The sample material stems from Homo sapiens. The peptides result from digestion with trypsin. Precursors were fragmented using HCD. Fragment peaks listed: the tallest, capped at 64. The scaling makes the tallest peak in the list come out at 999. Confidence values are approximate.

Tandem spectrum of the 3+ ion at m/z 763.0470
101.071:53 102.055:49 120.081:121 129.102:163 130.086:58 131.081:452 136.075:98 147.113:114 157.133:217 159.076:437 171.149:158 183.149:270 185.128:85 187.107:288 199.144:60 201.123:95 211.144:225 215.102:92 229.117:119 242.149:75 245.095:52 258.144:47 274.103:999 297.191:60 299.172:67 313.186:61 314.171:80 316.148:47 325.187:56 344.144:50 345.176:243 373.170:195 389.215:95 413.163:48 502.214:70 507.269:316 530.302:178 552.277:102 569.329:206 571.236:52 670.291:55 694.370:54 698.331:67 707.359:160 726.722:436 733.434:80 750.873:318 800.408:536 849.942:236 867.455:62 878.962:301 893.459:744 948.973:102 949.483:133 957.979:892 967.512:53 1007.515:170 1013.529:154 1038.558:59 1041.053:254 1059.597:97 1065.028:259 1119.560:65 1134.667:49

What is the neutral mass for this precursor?
The calculation (m/z − 1.00728) × 3 returns 2286.119 Da.

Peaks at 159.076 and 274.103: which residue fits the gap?
Subtraction gives 115.027, which matches the residue mass of aspartate (D) (115.027).

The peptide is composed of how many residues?
The peptide is 22 residues long.

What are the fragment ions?
147.11  y1
389.22  y4
552.28  y5
707.36  y13(2+)
750.87  y14(2+)
800.41  y15(2+)
849.94  y16(2+)
893.46  y17(2+)
957.98  y18(2+)
1007.52  y19(2+)
1065.03  y20(2+)
159.08  b2
274.10  b3
373.17  b4
502.21  b5
129.10  y1-H2O
130.09  y1-NH3
258.14  y2-NH3
948.97  y18-H2O(2+)
571.24  b6-H2O
131.08  a2
345.18  a4
171.15  internal VV-CO
187.11  internal SV
199.14  internal VV
201.12  internal VE-CO
215.10  internal DV
229.12  internal VE
316.15  internal VES
344.14  internal DVE
101.07  Q immonium
102.06  E immonium
120.08  F immonium
136.08  Y immonium
949.48  y18-H2O(2+) iso1

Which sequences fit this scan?
SADVESVVSGTLRSAFEYGGQK
Chance of being right: 99%

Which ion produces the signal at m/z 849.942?
m/z 849.942 is assigned as y16(2+), that is, the last 16 residues (VVSGTLRSAFEYGGQK), charge 2+.

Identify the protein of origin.
Delta-1-pyrroline-5-carboxylate dehydrogenase, mitochondrial (ALDH4A1, P30038), residues 326 to 347.